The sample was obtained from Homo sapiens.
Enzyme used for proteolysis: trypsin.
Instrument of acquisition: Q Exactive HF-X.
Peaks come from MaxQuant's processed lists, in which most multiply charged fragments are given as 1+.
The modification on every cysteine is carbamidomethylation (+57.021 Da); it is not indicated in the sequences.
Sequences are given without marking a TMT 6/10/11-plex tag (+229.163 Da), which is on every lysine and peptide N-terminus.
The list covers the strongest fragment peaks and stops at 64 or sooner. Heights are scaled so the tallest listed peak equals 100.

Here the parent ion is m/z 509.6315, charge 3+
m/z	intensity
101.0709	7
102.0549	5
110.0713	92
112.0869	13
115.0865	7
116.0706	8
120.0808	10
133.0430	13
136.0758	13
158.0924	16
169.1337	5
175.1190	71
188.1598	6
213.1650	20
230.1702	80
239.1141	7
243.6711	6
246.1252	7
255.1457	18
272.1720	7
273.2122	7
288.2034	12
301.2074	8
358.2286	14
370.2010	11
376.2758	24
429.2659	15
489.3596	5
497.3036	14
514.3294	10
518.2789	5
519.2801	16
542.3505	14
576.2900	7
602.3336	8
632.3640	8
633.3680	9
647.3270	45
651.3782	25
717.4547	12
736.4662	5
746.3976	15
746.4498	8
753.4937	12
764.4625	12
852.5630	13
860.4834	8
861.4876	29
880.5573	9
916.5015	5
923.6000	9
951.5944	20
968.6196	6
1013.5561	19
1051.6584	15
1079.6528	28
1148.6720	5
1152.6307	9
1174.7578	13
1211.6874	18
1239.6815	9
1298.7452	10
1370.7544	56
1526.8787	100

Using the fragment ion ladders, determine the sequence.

A neutral mass of 1525.873 Da follows from the precursor at m/z 509.6315 with charge 3+.

y series, reading in from the C-terminus, initial value water plus a proton (19.018):
y1 175.1190: +156.1012 = R
y2 288.2034: +113.0844 = L/I
y4 576.2900: +288.0866 = possibly C(+57.02) + Q (order not shown)
y5 647.3270: +71.0370 = A
y6 746.3976: +99.0706 = V
y8 916.5015: +170.1039 = possibly A + V, or G + L/I (order not shown)
y9 1013.5561: +97.0546 = P
From the final y ion to the full peptide (MH+): 513.32 = possibly Q + R, after taking off the terminal +229.16 (order not shown)

In the b series, reading runs from the N-terminus and begins at a proton (1.007):
b1 358.2286: +357.2213 = Q with the terminal +229.16
b2 514.3294: +156.1008 = R
b? 880.5573: +366.2279 = a gap, left open
b? 951.5944: +71.0371 = A
b? 1079.6528: +128.0584 = Q
b? 1239.6815: +160.0287 = C(+57.02)
The gap from the last b ion to the whole peptide (MH+, less water) is 269.19, which corresponds to possibly L/I + R (order not shown)

These singly charged ions give only part of the sequence: QRP{170.1039}VAQCLR. L is written for L/I.

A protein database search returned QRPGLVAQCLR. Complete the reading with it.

GL weighs 170.106, for the gap of 170.1039.
The whole peptide comes to 1525.871 Da, against 1525.873 measured.

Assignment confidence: 99%
Annotation: prec 1526.8787, whole tag 230.1702, y1 175.1190, y5 647.3270, b8 1079.6528, b4-NH3 651.3782, b7 951.5944, y9 1013.5561, a9 1211.6874, y1-NH3 158.0924, y6 746.3976, a8 1051.6584, b1 358.2286, b2-NH3 497.3036, a6 852.5630, immonium C(cam) 133.0430, immonium R-NH3 112.0869, y2 288.2034, b5-NH3 764.4625, b2 514.3294, y10-NH3 1152.6307, b6 880.5573, a7 923.6000, b9 1239.6815, immonium Q 101.0709, y4 576.2900, y8 916.5015